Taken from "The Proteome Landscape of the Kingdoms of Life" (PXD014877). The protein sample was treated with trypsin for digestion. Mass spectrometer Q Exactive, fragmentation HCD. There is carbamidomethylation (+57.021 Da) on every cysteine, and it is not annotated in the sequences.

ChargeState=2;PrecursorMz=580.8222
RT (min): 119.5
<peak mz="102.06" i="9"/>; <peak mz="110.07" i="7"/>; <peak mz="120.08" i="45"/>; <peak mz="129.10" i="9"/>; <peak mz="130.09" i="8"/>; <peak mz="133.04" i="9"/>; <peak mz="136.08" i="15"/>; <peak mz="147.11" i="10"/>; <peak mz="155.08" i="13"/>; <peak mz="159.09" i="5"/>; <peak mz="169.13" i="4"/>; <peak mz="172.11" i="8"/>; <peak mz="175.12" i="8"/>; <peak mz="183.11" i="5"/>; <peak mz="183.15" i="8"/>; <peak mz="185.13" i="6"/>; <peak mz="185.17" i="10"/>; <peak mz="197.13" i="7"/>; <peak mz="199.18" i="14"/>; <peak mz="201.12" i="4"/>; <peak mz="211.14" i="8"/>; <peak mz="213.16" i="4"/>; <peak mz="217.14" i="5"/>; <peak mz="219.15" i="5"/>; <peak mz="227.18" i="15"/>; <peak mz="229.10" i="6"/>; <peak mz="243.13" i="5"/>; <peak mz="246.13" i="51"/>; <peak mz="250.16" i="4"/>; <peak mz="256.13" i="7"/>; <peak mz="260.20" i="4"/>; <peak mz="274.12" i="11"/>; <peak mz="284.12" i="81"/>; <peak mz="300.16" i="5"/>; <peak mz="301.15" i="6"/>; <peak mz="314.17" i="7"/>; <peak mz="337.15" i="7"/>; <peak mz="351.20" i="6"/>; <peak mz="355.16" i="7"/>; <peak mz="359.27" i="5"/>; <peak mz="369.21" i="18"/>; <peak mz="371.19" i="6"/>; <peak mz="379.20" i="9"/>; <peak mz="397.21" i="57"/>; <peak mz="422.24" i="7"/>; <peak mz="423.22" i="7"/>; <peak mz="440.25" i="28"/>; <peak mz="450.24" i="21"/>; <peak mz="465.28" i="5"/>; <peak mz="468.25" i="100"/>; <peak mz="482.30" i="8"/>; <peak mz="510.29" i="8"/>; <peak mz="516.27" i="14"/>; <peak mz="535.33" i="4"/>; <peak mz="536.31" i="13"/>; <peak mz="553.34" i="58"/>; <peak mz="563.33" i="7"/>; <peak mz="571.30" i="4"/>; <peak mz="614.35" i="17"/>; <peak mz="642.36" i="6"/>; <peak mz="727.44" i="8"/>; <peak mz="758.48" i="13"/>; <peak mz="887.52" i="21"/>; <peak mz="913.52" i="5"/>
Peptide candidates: {"CLESALQVIK": "very likely"}
Modifications: only the fixed ones | Precursor mass error: +2.4 ppm | Share of listed intensity explained: 17% | Organism: Gallus gallus
Peaks accounted for: Imm-E = 102.06 | y1-H2O = 129.10 | y1-NH3 = 130.09 | a1 = 133.04 | y1 = 147.11 | a2 = 246.13 | y2 = 260.20 | b2 = 274.12 | y3 = 359.27 | y7 = 758.48 | y8 = 887.52